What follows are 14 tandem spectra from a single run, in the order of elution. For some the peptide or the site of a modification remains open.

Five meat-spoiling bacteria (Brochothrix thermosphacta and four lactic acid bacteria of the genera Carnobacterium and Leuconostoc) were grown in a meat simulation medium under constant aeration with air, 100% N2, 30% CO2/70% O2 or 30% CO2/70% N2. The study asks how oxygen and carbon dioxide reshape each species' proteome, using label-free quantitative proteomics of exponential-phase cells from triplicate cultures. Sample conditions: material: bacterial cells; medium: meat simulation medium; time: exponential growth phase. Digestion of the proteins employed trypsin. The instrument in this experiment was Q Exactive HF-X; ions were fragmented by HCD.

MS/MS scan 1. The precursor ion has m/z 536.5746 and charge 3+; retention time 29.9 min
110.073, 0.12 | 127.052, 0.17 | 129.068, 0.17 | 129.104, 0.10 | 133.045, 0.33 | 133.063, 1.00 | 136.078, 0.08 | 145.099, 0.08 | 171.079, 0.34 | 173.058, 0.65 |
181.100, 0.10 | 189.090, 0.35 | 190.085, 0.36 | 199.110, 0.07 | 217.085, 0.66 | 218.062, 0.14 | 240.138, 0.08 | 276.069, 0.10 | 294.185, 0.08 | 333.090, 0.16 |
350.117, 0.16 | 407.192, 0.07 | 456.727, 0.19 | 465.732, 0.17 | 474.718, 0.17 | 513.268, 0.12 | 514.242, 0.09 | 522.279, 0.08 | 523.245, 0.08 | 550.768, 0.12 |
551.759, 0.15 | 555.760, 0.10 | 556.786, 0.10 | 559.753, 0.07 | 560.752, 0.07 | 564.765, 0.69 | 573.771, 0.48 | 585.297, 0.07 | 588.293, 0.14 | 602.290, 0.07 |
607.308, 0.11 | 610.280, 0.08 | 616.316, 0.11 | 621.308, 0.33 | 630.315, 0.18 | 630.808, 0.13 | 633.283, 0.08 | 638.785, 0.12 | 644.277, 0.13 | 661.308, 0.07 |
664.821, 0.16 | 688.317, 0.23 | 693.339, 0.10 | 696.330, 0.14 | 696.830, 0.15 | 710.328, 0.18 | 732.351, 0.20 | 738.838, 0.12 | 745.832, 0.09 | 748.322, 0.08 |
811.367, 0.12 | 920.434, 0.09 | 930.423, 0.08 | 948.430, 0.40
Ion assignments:
| m/z | ion |
|---|---|
| 133.045 | a1 |
| 276.069 | b2 |
| 610.280 | y10++ |
| 748.322 | y6 |
| 560.752 | y9++ |
Call: C[Carbamidomethyl]DIVDEKEEDEAR
Assignment confidence: 40%

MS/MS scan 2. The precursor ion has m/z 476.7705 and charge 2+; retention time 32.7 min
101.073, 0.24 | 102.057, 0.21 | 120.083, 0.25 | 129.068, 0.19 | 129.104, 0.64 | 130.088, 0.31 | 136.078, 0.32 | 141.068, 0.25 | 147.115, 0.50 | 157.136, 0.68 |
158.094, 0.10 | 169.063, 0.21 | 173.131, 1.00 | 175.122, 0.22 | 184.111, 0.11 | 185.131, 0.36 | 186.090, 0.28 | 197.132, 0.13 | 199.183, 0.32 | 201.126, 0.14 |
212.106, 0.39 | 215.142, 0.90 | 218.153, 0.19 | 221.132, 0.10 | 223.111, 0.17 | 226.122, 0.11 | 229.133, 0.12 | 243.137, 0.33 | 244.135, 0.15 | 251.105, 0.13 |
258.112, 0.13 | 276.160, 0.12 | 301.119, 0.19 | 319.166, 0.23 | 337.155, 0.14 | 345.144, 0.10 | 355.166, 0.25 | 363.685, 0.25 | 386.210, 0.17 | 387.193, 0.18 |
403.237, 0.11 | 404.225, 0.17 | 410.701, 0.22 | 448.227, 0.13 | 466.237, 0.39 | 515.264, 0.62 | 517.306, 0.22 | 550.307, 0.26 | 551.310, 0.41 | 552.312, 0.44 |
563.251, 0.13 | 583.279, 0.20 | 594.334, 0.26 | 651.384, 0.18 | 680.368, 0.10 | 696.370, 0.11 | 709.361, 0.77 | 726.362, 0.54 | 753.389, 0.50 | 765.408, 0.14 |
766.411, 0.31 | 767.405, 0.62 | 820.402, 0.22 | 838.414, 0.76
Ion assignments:
| m/z | ion |
|---|---|
| 157.136 | a2 |
| 129.104 | y1-H2O |
| 767.405 | y6 |
| 147.115 | y1 |
| 185.131 | b2 |
| 136.078 | Imm-Y |
| 130.088 | y1-NH3 |
| 101.073 | Imm-Q |
| 517.306 | y4 |
| 102.057 | Imm-E |
| 387.193 | y3-NH3 |
| 386.210 | y3-H2O |
| 276.160 | y2 |
| 680.368 | y5 |
Call: LASYIQEK with an M+1 precursor
Assignment confidence: 99%
Mods: none | Molecular formula: C43H70N10O14 | Share of listed intensity explained: 25% | Organism: Brochothrix thermosphacta

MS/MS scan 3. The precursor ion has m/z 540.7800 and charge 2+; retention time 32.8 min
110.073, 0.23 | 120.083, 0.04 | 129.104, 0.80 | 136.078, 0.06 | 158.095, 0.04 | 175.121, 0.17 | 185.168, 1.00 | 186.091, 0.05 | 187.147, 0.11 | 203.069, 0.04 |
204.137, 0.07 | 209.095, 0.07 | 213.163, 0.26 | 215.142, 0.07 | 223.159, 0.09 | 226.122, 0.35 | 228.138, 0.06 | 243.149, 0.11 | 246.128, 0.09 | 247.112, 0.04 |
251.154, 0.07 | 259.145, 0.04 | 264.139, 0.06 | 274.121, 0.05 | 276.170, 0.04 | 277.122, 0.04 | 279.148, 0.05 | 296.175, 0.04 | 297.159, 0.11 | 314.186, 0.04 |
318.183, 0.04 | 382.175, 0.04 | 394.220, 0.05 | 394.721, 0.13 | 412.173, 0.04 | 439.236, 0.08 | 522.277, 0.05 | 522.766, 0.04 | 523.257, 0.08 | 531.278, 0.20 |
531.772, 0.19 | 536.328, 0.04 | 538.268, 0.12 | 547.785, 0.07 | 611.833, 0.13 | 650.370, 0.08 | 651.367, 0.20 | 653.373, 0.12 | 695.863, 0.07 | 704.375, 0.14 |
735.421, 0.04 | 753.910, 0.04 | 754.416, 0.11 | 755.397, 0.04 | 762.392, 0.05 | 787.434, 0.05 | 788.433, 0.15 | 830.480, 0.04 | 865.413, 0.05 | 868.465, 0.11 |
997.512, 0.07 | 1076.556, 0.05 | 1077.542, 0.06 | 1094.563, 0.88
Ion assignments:
| m/z | ion |
|---|---|
| 531.772 | prec-H2O++ |
| 538.268 | y5 |
| 204.137 | y2 |
| 136.078 | Imm-Y |
| 762.392 | y7-NH3 |
| 203.069 | b2 |
| 318.183 | y3 |
Call: SDVQLGYNGK
Assignment confidence: 25%

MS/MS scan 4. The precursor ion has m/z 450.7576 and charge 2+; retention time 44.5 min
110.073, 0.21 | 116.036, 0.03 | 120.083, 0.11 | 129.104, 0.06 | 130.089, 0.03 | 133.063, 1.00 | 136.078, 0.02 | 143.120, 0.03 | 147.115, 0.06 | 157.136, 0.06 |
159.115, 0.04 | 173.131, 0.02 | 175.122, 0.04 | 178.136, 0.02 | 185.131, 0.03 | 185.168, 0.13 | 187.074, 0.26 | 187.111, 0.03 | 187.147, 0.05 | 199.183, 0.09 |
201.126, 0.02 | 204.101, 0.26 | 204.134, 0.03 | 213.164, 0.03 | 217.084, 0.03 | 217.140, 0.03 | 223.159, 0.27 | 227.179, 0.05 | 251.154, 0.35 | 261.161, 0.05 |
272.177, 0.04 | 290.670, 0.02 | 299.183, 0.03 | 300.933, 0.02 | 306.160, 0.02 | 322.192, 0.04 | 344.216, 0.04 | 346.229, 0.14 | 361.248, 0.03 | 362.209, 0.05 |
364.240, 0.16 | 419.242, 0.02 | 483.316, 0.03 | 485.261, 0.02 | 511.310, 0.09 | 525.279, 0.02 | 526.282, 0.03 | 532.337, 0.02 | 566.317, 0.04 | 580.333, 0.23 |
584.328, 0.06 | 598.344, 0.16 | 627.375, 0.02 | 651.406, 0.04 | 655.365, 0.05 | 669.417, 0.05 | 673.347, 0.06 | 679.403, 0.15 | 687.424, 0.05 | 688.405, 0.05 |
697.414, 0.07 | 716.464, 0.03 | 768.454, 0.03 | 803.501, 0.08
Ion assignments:
| m/z | ion |
|---|---|
| 133.063 | y1 |
| 251.154 | b2 |
| 223.159 | a2 |
| 204.101 | y2 |
| 187.074 | y2-NH3 |
| 580.333 | b5-H2O |
| 110.073 | Imm-H |
| 364.240 | b3 |
| 598.344 | b5 |
| 679.403 | b6-H2O |
| 346.229 | b3-H2O |
| 120.083 | Imm-F |
| 511.310 | b4 |
| 199.183 | internal-II-CO |
| 697.414 | b6 |
| 669.417 | a6 |
| 227.179 | internal-II |
| 159.115 | internal-SV-CO |
| 116.036 | y1-NH3 |
| 187.111 | internal-SV |
| 768.454 | b7 |
| 483.316 | a4 |
| 290.670 | b5-H2O++ |
Call: HIIFSVAN
Assignment confidence: 99%
Mods: none | Molecular formula: C42H65N11O11 | Share of listed intensity explained: 70% | Organism: Brochothrix thermosphacta | Termini: one end was not made by the enzyme

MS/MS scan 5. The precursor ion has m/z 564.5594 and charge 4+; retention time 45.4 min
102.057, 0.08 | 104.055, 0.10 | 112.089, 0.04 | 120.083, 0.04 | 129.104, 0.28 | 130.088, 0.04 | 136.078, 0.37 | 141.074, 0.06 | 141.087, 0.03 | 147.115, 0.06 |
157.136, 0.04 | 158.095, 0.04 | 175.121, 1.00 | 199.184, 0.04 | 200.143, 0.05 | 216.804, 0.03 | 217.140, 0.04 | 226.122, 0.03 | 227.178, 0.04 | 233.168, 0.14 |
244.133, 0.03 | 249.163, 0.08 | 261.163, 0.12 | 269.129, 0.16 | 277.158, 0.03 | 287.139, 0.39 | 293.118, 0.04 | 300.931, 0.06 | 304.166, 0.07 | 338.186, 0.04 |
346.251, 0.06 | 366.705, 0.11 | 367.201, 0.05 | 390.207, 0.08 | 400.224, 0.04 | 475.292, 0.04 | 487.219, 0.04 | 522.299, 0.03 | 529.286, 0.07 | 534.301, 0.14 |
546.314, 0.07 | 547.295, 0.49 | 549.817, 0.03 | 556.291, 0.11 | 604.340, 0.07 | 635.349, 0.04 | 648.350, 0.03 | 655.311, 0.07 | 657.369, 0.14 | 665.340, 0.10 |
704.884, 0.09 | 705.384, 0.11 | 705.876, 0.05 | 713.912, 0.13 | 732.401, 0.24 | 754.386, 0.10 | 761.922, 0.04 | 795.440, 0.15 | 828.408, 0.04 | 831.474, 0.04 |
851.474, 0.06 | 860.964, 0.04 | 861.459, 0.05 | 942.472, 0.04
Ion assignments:
| m/z | ion |
|---|---|
| 136.078 | Imm-Y |
| 129.104 | y1-H2O |
| 795.440 | y13++ |
| 534.301 | b4 |
| 657.369 | y11++ |
| 713.912 | y12++ |
| 705.384 | b11++ M+1 |
| 104.055 | Imm-M |
| 665.340 | b5 |
| 704.884 | b11++ |
| 102.057 | Imm-E |
| 604.340 | y5 |
| 147.115 | y1 |
| 346.251 | y3 |
| 367.201 | y6++ |
| 861.459 | y14++ M+1 |
| 828.408 | b6 |
| 130.088 | y1-NH3 |
| 112.089 | Imm-R-NH3 |
| 860.964 | y14++ |
| 475.292 | y4 |
Call: KYEIMYIVRPDIEEEAKK with an M+1 precursor
Assignment confidence: 90%
Mods: none | Molecular formula: C102H164N24O31S | Share of listed intensity explained: 33% | Organism: Brochothrix thermosphacta

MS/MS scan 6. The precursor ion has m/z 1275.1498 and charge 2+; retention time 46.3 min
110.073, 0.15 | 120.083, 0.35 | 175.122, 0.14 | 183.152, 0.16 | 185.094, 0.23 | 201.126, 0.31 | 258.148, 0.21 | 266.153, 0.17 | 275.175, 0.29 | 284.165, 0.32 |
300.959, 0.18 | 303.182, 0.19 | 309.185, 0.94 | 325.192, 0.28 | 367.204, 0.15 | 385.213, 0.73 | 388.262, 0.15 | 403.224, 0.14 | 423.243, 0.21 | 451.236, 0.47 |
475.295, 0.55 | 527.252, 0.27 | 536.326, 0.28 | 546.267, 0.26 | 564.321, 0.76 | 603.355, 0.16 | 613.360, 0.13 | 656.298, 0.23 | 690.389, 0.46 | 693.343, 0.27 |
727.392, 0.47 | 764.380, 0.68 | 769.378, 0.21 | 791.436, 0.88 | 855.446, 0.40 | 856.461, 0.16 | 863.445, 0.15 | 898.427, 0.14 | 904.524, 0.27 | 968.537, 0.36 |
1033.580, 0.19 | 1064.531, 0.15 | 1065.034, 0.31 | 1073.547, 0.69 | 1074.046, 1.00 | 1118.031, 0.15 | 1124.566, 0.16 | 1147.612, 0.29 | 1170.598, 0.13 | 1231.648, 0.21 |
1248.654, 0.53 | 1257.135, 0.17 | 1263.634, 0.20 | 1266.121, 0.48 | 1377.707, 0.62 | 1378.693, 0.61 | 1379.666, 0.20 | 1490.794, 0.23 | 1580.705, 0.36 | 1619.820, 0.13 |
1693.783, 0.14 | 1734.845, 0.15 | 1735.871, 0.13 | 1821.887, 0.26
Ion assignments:
| m/z | ion |
|---|---|
| 1074.046 | y19++ M+1 |
| 791.436 | y7 |
| 385.213 | b4-H2O |
| 1073.547 | y19++ |
| 1377.707 | y12 |
| 475.295 | y4 |
| 1248.654 | y11 |
| 690.389 | y6 |
| 284.165 | b3-H2O |
| 1065.034 | y19-NH3++ |
| 201.126 | b2 |
| 275.175 | y2 |
| 1147.612 | y10 |
| 325.192 | internal-PIN |
| 527.252 | internal-PINSD |
| 904.524 | y8 |
| 1821.887 | y16 |
| 656.298 | internal-PINSDE |
| 1490.794 | y13 |
| 258.148 | y2-NH3 |
| 603.355 | y5 |
| 1064.531 | y19-H2O++ |
| 388.262 | y3 |
| 403.224 | b4 |
| 613.360 | b6 |
| 1619.820 | y14 |
Call: VTTTPINSDEIETNEITSQSIQK with an M+1 precursor
Assignment confidence: 55%
Could also be: VTTTPIN[Deamidated]SDEIETNEITSQSIQK 40%
Organism: Brochothrix thermosphacta

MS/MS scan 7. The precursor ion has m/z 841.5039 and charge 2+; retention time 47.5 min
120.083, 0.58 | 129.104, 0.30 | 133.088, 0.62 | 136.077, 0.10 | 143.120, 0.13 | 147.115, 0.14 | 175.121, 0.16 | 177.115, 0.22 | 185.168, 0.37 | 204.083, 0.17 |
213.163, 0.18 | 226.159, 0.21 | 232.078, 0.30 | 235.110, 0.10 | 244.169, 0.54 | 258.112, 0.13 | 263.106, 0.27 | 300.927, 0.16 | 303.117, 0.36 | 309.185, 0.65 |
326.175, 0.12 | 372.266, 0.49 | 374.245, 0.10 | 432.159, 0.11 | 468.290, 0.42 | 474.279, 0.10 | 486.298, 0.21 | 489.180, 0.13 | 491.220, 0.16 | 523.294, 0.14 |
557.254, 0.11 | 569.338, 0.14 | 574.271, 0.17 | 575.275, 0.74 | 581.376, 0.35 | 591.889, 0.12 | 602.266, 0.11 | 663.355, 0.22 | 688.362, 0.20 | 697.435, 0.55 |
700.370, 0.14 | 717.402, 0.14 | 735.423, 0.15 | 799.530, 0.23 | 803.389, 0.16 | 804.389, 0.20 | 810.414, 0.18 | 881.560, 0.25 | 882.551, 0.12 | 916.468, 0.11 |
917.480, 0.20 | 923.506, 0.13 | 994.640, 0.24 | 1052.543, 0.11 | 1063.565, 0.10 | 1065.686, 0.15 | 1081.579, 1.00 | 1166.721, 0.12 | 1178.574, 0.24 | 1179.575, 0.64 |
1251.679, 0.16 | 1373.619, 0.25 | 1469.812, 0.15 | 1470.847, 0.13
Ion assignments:
| m/z | ion |
|---|---|
| 697.435 | y6 |
| 372.266 | y3 |
| 185.168 | a2 |
| 129.104 | y1-H2O |
| 881.560 | y8 |
| 994.640 | y9 |
| 688.362 | b7 |
| 213.163 | b2 |
| 735.423 | y14++ |
| 1065.686 | y10 |
| 147.115 | y1 |
Call: VLN[Deamidated]STTALALPEVPKK
Assignment confidence: 90%
Mods: deamidation on N3 | Molecular formula: C76H132N18O24 | Share of listed intensity explained: 19% | Organism: Brochothrix thermosphacta

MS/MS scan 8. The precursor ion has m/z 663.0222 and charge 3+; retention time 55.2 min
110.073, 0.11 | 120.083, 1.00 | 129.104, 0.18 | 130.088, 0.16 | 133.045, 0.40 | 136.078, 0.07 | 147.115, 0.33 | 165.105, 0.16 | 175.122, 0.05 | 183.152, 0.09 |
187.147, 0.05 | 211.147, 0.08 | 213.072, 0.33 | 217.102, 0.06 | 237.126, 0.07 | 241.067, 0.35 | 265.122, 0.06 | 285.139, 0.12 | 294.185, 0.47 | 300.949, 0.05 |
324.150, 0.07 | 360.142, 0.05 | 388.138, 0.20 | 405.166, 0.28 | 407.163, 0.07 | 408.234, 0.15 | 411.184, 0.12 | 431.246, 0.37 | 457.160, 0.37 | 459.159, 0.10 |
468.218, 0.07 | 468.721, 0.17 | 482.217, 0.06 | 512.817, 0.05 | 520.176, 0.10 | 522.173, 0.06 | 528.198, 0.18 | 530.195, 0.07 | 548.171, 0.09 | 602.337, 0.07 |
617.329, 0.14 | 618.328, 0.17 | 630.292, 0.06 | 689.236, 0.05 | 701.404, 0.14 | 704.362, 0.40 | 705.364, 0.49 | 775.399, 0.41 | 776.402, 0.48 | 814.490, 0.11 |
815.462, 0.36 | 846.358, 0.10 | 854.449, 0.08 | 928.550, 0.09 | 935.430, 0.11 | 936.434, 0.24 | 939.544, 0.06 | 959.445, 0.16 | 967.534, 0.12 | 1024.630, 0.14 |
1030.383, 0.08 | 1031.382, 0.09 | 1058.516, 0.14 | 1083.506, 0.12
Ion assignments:
| m/z | ion |
|---|---|
| 815.462 | y7 |
| 147.115 | y1 |
| 129.104 | y1-H2O |
| 130.088 | y1-NH3 |
| 959.445 | b8 |
| 408.234 | y7++ |
| 1058.516 | b9 |
| 846.358 | b7 |
| 928.550 | y8 |
Call: KESEQDELVLPLEEISK with an M+1 precursor
Assignment confidence: 80%

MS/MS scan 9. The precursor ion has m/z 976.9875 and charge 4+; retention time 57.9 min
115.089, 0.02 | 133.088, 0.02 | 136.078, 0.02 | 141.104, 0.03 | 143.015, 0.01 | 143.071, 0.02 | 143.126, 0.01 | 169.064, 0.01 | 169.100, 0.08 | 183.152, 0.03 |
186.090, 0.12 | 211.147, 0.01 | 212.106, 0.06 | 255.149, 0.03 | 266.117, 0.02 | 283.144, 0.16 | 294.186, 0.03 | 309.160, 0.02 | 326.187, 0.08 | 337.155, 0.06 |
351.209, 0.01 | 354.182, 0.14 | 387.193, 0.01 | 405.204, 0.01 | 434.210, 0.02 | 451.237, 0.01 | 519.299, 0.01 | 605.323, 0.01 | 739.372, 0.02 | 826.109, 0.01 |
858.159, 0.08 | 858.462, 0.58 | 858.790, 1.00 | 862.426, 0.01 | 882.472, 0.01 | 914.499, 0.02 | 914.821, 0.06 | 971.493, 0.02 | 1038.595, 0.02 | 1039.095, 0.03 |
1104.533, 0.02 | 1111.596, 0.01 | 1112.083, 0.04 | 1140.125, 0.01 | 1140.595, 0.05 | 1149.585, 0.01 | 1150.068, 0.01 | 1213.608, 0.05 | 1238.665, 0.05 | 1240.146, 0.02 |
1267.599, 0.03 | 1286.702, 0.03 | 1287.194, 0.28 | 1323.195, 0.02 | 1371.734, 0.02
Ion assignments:
| m/z | ion |
|---|---|
| 136.078 | Imm-Y |
| 739.372 | b16-NH3++ |
| 862.426 | y7 |
| 405.204 | y3 |
| 605.323 | y5 |
| 387.193 | y3-H2O |
Call: GGNGGLDLADKVVNAIDEHTGTYQPIYDQEQSIEEK with an M+1 precursor
Assignment confidence: 40%
Could also be: GGN[Deamidated]GGLDLADKVVNAIDEHTGTYQPIYDQEQSIEEK 10%

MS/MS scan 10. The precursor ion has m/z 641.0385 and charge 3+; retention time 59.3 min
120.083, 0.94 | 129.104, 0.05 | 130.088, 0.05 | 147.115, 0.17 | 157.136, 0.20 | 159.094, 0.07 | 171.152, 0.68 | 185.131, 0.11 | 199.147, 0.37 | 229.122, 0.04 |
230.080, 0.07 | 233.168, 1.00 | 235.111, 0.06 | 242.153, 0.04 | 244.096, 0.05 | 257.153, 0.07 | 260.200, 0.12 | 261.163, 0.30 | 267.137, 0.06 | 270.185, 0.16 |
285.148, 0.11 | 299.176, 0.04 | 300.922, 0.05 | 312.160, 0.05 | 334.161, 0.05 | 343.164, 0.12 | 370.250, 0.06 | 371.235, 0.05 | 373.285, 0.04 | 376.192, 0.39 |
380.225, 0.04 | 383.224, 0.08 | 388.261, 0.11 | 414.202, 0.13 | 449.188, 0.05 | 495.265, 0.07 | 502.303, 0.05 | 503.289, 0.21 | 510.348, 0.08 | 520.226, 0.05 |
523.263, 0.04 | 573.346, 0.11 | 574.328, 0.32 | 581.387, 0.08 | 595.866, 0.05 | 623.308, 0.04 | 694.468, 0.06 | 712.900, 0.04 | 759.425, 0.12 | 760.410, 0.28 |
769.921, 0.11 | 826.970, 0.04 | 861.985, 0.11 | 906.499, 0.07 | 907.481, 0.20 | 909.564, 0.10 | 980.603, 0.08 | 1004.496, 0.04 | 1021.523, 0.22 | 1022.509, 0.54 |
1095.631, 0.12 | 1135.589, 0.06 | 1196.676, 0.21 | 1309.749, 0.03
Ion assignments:
| m/z | ion |
|---|---|
| 171.152 | a2 |
| 199.147 | b2 |
| 1196.676 | y11 |
| 147.115 | y1 |
| 270.185 | b3 |
| 414.202 | internal-AIND |
| 1095.631 | y10 |
| 260.200 | y2 |
| 343.164 | internal-IND |
| 861.985 | y16++ |
| 769.921 | y14++ |
| 909.564 | y8 |
| 581.387 | y5 |
| 510.348 | y4 |
| 980.603 | y9 |
| 694.468 | y6 |
| 129.104 | y1-H2O |
| 130.088 | y1-NH3 |
| 373.285 | y3 |
| 299.176 | internal-AIN |
| 712.900 | y13++ |
Call: VVAINDLTDASQLAHLLK
Assignment confidence: 99%
Mods: none | Molecular formula: C85H145N23O27 | Share of listed intensity explained: 31% | Termini: one end was not made by the enzyme

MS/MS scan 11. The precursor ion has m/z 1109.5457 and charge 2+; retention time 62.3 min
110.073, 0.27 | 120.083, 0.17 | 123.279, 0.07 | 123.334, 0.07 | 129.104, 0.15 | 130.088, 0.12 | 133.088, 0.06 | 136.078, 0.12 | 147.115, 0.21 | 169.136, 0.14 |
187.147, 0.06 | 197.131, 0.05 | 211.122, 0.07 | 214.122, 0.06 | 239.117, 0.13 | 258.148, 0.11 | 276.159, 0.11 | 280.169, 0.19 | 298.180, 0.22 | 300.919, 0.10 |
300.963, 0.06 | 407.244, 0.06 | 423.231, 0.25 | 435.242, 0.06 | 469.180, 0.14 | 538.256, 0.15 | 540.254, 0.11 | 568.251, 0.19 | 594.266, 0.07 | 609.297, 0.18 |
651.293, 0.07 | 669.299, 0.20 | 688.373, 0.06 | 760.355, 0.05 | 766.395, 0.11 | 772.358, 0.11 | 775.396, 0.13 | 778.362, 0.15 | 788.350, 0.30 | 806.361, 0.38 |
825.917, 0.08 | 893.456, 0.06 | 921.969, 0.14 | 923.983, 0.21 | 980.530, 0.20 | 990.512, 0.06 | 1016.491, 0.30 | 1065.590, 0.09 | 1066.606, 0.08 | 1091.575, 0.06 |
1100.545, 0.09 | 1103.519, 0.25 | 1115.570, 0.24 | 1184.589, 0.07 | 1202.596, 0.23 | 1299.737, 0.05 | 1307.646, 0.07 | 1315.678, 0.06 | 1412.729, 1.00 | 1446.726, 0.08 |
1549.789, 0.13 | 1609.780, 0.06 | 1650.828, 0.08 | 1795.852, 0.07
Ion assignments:
| m/z | ion |
|---|---|
| 1412.729 | y12 |
| 806.361 | b7 |
| 788.350 | b7-H2O |
| 1016.491 | b9 |
| 110.073 | Imm-H |
| 1103.519 | y9 |
| 423.231 | y3 |
| 1115.570 | b10 |
| 1202.596 | b11 |
| 298.180 | internal-PVT |
| 923.983 | y16++ |
| 147.115 | y1 |
| 669.299 | b6 |
| 980.530 | y17++ |
| 280.169 | internal-PVT-H2O |
| 568.251 | b5 |
| 609.297 | y5 |
| 120.083 | Imm-F |
| 538.256 | y4 |
| 778.362 | a7 |
| 129.104 | y1-H2O |
| 469.180 | b4 |
| 169.136 | internal-PV-CO |
| 239.117 | internal-TH |
| 775.396 | y13++ |
| 1549.789 | y13 |
| 136.078 | Imm-Y |
| 130.088 | y1-NH3 |
| 276.159 | y2 |
| 258.148 | y2-H2O |
| 766.395 | y13-H2O++ |
| 772.358 | y6 |
| 540.254 | a5 |
| 1100.545 | prec-H2O++ |
| 1446.726 | b13 |
| 1650.828 | y14 |
| 825.917 | y14++ |
| 211.122 | internal-TH-CO |
| 1184.589 | b11-H2O |
| 651.293 | b6-H2O |
| 1795.852 | b16 |
| 594.266 | internal-PFYAD |
| 1315.678 | y11 |
| 435.242 | internal-PVTH |
| 1609.780 | b14 |
| 197.131 | internal-PV |
Call: C[Pyro-carbamidomethyl]DLPVTHPLVSPFYADFEK
Assignment confidence: 75%

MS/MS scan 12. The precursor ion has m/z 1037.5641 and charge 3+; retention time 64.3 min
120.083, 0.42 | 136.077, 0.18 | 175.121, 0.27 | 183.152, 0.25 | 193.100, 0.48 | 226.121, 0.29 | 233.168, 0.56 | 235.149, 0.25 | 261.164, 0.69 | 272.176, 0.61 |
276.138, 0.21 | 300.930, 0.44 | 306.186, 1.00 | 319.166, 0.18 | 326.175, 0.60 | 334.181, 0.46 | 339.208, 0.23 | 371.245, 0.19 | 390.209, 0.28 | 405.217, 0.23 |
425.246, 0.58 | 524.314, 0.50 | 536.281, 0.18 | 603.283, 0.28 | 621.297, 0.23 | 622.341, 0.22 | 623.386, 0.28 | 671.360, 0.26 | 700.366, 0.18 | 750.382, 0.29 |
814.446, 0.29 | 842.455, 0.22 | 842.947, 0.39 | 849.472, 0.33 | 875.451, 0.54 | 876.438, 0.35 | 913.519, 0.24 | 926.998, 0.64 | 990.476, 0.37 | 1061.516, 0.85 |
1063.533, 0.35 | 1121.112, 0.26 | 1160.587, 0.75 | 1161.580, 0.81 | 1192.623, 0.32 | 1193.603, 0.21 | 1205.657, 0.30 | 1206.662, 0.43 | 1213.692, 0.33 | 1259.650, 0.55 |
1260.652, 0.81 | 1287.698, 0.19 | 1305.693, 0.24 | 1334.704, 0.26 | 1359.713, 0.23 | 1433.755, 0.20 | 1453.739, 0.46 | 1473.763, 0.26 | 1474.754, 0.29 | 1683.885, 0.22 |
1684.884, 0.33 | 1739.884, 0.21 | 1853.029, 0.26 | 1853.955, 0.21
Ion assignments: none made
Call: not identified

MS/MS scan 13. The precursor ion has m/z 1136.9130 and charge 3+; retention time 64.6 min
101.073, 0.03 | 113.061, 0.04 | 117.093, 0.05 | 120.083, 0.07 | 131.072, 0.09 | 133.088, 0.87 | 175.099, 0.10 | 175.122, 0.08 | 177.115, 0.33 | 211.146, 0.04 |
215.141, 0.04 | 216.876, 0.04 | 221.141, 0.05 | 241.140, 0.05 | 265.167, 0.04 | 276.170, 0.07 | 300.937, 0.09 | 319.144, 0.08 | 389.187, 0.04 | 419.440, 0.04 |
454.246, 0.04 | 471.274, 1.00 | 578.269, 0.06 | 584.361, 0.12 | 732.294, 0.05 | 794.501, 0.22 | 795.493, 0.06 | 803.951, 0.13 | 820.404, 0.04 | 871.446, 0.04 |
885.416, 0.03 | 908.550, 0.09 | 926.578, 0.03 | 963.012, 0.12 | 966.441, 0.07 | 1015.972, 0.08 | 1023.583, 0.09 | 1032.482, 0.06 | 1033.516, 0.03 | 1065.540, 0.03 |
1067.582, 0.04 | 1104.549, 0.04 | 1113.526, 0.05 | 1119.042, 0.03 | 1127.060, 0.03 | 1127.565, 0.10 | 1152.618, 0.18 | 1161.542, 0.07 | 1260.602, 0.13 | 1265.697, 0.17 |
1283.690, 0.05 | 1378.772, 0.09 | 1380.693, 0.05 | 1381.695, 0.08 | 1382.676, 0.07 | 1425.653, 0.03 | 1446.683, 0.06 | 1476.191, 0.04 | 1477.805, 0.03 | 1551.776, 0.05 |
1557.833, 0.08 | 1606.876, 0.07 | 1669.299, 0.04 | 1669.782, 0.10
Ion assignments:
| m/z | ion |
|---|---|
| 471.274 | y4 |
| 794.501 | y7 |
| 1152.618 | y10 |
| 1265.697 | y11 |
| 1260.602 | b11 |
| 584.361 | y5 |
| 1378.772 | y12 |
| 908.550 | y8 |
| 1023.583 | y9 |
| 1015.972 | b20++ |
| 175.122 | y1 |
| 1161.542 | b10 |
| 966.441 | b19++ |
| 120.083 | Imm-F |
| 1446.683 | b13 |
| 1032.482 | b9 |
| 454.246 | y4-NH3 |
| 885.416 | b8 |
| 101.073 | Imm-Q |
Call: AVSDFDHLFEVGEGGN[Deamidated]GAQVIIEDNPLLPQAR
Assignment confidence: 85%
Mods: deamidation on N16 | Molecular formula: C150H230N40O51 | Share of listed intensity explained: 43%

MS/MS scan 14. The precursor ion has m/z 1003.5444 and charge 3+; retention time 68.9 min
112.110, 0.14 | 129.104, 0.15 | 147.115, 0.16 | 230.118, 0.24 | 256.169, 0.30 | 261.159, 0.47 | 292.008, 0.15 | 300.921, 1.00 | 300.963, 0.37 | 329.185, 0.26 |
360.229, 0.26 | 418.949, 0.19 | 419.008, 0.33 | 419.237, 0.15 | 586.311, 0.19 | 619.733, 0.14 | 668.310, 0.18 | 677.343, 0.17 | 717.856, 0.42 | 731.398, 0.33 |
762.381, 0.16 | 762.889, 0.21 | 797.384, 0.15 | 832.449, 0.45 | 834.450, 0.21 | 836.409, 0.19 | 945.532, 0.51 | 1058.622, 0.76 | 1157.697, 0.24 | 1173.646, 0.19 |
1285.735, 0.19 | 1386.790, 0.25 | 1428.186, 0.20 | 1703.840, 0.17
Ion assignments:
| m/z | ion |
|---|---|
| 1058.622 | y9 |
| 945.532 | y8 |
| 261.159 | y2 |
| 832.449 | y7 |
| 731.398 | y6 |
| 256.169 | b3 |
| 329.185 | internal-VTQ |
| 360.229 | y3 |
| 1386.790 | y12 |
| 1157.697 | y10 |
| 230.118 | internal-TQ |
| 836.409 | b8-H2O |
| 1285.735 | y11 |
| 147.115 | y1 |
| 419.237 | b4 |
| 129.104 | y1-H2O |
| 797.384 | b7 |
Call: AAIYNTYGPTEATVAVTQVLITEEIVNK
Assignment confidence: 90%
Mods: none | Molecular formula: C135H218N32O45 | Share of listed intensity explained: 53% | Organism: Brochothrix thermosphacta